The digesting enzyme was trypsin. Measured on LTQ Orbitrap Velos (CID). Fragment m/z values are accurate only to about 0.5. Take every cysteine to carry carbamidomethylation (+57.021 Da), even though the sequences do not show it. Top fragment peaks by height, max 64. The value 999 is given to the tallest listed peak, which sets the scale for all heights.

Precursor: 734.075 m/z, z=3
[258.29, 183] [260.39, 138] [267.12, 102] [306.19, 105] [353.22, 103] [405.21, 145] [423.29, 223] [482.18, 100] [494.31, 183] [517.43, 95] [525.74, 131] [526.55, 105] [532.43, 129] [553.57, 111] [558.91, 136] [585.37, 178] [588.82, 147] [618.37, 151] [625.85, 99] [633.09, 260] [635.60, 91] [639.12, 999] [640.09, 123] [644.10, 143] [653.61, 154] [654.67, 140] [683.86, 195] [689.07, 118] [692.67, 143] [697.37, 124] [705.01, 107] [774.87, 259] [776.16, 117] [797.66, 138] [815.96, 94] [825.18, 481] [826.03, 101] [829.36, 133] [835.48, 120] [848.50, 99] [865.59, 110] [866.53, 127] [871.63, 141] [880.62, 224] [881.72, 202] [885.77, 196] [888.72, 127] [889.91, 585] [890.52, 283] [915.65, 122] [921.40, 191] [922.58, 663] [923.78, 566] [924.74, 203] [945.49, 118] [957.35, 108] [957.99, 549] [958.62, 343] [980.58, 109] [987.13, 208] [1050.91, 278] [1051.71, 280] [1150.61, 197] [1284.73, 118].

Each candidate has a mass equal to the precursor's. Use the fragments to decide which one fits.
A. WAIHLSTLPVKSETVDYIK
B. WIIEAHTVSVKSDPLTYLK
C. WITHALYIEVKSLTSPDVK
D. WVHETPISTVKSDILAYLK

Option D. b and y ions matched: 8 for A, 6 for B, 3 for C and 18 for D.

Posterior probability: 99%
Peak assignments: a2 (258.29) | y2 (260.39) | y3 or b3 (423.29) | y4 (494.31) | y11^2+ (625.85) | y17^3+ (639.12) | b14^2+ (797.66) | y15^2+ (825.18) | y7 or a7 (835.48) | b16-H2O^2+ or y16-H2O^2+ (880.62) | y16^2+ or b16^2+ (889.91) | y8 (922.58) | y17^2+ (957.99) | b9 (1051.71) | b10 (1150.61)